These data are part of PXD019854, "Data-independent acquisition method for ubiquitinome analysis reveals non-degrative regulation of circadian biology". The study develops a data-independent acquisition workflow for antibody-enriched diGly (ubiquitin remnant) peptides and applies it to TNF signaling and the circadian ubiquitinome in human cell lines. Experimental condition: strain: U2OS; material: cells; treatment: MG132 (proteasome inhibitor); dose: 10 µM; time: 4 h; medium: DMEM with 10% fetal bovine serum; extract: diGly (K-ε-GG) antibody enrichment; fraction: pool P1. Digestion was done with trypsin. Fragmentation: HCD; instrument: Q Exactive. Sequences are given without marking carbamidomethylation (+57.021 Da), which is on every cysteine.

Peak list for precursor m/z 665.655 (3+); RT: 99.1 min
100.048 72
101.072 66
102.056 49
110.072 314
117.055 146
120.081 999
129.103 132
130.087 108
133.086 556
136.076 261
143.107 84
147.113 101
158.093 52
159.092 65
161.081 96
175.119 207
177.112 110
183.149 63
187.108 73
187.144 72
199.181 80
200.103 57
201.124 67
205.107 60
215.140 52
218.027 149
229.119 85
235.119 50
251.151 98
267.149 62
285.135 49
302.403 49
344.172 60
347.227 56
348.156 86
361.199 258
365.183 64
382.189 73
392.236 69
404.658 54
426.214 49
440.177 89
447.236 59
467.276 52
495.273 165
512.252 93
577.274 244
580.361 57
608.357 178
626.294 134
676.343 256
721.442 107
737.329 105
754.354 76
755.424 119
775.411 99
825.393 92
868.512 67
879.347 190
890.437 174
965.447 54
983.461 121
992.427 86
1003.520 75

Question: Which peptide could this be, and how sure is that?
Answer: M[+15.9949]DFHFNALLDVVSEWR (99%)

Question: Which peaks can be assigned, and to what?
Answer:
  175.119 y1
  361.199 y2
  577.274 y4
  676.343 y5
  775.411 y6
  890.437 y7
  1003.520 y8
  404.658 b6(2+)
  879.347 b7
  440.177 b7(2+)
  992.427 b8
  158.093 y1-17
  344.172 y2-17
  187.108 int(VS)
  201.124 int(LD-28)
  229.119 int(LD)
  285.135 int(FH)
  102.056 E immonium
  110.072 H immonium
  120.081 F immonium
  159.092 W immonium

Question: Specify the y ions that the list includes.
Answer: y1, y2, y4, y5, y6, y7 and y8.

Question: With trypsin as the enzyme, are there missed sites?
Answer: None were missed.

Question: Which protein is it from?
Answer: Lysine-specific histone demethylase 2 (KDM1B, Q8NB78), residues 483 to 498.